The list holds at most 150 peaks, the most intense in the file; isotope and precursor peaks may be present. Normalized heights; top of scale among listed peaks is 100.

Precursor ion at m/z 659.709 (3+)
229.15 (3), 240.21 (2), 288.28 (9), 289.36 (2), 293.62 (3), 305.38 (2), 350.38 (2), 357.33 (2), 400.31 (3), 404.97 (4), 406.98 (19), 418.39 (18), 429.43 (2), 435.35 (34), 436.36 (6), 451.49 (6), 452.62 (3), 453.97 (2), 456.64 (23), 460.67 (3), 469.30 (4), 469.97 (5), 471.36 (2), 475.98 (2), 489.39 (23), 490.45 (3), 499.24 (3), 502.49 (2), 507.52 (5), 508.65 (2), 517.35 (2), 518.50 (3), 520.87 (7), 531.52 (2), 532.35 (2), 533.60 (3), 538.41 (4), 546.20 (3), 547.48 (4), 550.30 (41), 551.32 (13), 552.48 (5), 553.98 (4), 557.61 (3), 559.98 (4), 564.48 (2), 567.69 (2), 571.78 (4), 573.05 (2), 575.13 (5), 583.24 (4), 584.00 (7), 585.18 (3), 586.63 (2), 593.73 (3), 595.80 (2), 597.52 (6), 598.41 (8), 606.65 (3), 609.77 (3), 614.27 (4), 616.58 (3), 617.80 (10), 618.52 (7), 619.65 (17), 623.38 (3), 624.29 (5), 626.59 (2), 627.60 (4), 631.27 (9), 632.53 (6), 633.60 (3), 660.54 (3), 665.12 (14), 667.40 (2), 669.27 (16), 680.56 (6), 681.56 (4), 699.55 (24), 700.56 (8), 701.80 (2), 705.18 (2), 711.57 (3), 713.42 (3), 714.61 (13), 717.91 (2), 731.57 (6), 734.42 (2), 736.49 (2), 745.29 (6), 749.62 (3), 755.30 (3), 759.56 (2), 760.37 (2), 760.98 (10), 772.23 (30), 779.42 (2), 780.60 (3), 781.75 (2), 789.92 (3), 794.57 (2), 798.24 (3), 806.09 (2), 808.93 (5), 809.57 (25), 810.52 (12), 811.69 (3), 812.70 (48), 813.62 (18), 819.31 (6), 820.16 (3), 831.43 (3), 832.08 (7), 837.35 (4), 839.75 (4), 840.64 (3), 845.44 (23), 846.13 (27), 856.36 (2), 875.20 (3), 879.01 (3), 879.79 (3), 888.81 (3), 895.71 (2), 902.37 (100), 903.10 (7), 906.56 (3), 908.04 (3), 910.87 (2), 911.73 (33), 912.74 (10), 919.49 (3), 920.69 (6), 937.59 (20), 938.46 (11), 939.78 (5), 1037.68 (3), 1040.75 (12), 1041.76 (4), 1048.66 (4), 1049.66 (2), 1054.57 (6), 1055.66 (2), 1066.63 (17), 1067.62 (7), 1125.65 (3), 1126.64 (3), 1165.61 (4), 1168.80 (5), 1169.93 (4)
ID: [+304.2054]-LAPLLVEQC[+57.0215]VDFIR, very strong, 99%
Modifications: an iTRAQ 8-plex tag on the N-terminus and carbamidomethylation on C9
Share of listed intensity explained: 57%
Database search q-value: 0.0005
Observed mass: 1976.105 Da
Stretches of unproven order: P3-L4
Interpreted peaks:
| m/z | ion |
|---|---|
| 288.28 | y2 |
| 406.98 | b5²⁺ |
| 418.39 | b1 |
| 435.35 | y3 |
| 436.36 | y3 13C |
| 456.64 | b6²⁺ |
| 489.39 | b2 |
| 490.45 | b2 13C |
| 550.30 | y4 |
| 551.32 | y4 13C |
| 665.12 | b9²⁺ |
| 699.55 | b4 |
| 700.56 | b4 13C |
| 714.61 | b10²⁺ |
| 772.23 | b11²⁺ |
| 809.57 | y6 |
| 810.52 | y6 13C |
| 812.70 | b5 |
| 813.62 | b5 13C |
| 845.44 | b12²⁺ |
| 902.37 | b13²⁺ |
| 911.73 | b6 |
| 912.74 | b6 13C |
| 937.59 | y7 |
| 938.46 | y7 13C |
| 1040.75 | b7 |
| 1041.76 | b7 13C |
| 1066.63 | y8 |
| 1067.62 | y8 13C |
| 1165.61 | y9 |
| 1168.80 | b8 |
| 1169.93 | b8 13C |

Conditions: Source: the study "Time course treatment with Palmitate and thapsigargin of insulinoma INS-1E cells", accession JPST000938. The specimen is from Rattus rattus. Recorded for this sample: material: INS-1E insulinoma cells; strain: INS-1E. The digestion used trypsin. The fragmentation method was CID, and the measurements were made on LTQ Orbitrap Velos. Expect fragment mass errors of up to 0.5 m/z.